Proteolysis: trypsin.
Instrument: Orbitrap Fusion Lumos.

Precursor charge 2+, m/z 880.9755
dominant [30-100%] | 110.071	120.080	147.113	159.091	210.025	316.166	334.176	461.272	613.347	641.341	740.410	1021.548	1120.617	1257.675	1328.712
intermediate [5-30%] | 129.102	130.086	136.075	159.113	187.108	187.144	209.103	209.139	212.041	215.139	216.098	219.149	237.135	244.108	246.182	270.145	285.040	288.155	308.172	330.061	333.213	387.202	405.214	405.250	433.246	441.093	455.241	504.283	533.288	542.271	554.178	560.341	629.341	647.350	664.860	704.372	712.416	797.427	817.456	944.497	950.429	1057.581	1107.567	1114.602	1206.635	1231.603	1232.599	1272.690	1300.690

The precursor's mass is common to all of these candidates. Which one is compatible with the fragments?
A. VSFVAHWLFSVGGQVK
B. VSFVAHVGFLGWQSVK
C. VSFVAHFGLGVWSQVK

B
b and y ions matched: 12 for A, 24 for B and 16 for C.

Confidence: confident, 99%
Ion assignments: {"147.11": "y1", "246.18": "y2", "333.21": "y3", "461.27": "y4", "647.35": "y5", "704.37": "y6", "817.46": "y7", "1021.55": "y9", "1120.62": "y10", "1257.68": "y11", "629.34": "y11(2+)", "1328.71": "y12", "664.86": "y12(2+)", "187.11": "b2", "334.18": "b3", "433.25": "b4", "504.28": "b5", "641.34": "b6", "740.41": "b7", "797.43": "b8", "944.50": "b9", "1057.58": "b10", "1114.60": "b11", "1300.69": "b12", "129.10": "y1-18", "130.09": "y1-17", "316.17": "b3-18", "159.11": "a2", "405.25": "a4", "613.35": "a6", "712.42": "a7", "1272.69": "a12", "209.10": "internal AH", "209.14": "internal HV-28", "216.10": "internal QS", "237.14": "internal HV", "244.11": "internal GW", "308.17": "internal VAH", "405.21": "internal SFVA", "455.24": "internal FVAH", "110.07": "imm H", "120.08": "imm F", "159.09": "imm W"}